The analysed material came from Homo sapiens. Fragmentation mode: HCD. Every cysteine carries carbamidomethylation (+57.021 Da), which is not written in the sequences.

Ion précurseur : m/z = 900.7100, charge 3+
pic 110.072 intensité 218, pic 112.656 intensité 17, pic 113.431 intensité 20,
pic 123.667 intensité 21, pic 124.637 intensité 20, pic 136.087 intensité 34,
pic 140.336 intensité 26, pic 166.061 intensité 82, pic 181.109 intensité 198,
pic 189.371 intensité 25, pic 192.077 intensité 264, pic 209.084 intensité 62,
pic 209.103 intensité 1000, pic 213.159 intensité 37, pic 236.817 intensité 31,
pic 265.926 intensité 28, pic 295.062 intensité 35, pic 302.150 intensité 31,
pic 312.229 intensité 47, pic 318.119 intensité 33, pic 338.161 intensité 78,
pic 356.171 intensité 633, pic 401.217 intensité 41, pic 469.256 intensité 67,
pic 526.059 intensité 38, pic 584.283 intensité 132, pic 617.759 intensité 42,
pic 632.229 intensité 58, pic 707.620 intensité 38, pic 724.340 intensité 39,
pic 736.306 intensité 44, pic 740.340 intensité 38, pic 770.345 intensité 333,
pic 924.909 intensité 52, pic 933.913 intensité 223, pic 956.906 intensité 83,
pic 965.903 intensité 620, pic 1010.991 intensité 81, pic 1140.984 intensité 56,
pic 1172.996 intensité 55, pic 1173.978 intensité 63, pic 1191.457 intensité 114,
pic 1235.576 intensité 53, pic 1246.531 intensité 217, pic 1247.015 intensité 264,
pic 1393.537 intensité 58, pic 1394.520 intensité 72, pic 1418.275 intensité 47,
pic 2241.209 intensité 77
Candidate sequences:
#1 AHFLDADPGFVHSDGTISHHDM(+15.99)YD 0.90
Mods: oxidation on M22
Formula: C118H162N32O40S
Matched intensity: 66%
Stretches of unproven order: A1-H2, A6-D7, P8-H12, S13-D14, G15-D24
Matched peaks:
209.103 b2
356.171 b3
965.903 y17++
770.345 b7
110.072 immonium H
1246.531 y22++
181.109 a2
584.283 b5
1191.457 y10
956.906 y17-H2O++
338.161 b3-H2O
469.256 b4
1393.537 y12
632.229 y5-CH4SO
1172.996 y21++
401.217 int. PGFV
302.150 int. PGF